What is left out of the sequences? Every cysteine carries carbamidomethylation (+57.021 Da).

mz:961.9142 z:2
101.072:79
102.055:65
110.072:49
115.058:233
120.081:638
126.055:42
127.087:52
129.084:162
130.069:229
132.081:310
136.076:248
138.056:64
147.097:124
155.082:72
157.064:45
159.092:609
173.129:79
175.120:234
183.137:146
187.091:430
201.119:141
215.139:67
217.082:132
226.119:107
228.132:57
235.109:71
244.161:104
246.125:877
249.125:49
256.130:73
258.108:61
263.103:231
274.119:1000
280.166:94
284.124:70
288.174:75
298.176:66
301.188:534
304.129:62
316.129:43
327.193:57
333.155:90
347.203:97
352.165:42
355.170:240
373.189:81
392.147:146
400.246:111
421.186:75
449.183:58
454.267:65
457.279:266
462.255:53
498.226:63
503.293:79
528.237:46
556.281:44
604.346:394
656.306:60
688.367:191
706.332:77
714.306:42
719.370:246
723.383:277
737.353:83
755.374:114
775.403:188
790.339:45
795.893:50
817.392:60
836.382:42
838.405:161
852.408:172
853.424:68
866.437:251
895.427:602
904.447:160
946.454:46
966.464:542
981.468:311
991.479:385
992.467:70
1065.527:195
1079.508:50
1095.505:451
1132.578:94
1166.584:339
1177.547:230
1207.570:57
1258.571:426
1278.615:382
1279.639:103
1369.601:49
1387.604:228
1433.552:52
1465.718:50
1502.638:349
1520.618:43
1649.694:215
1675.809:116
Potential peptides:
#1 SWFDEYNDFDFGVGPK (firm, 99%)
Modifications: none
Elemental formula: C91H115N19O28
Monoisotopic mass: 1921.8159 Da
Intensity explained: 46%
Bonds covered: 12 of 15
Ions assigned: b2 274.119 | a2 246.125 | F immonium 120.081 | W immonium 159.092 | y3 301.188 | y10 1095.505 | y11 1258.571 | y6 604.346 | y13 1502.638 | y9 981.468 | y5 457.279 | y8 866.437 | Y immonium 136.076 | y7 719.370 | internal FD 263.103 | y12 1387.604 | y14 1649.694 | internal FDE 392.147 | y2 244.161 | b3 421.186 | internal GP 155.082 | internal FD-CO 235.109 | E immonium 102.055 | internal WFD 449.183 | internal GP-CO 127.087 | y12-H2O 1369.601

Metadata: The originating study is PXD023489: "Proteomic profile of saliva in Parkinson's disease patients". This one is from Homo sapiens. The study asks whether the salivary proteome differs between Parkinson's disease patients and age- and sex-matched healthy controls, as a potential source of biomarkers. Saliva from 24 patients and 15 controls was analysed by label-free LC-MS/MS, and upstream regulators were predicted. Experimental condition: material: saliva. Protease: trypsin. For these measurements the instrument was Q Exactive.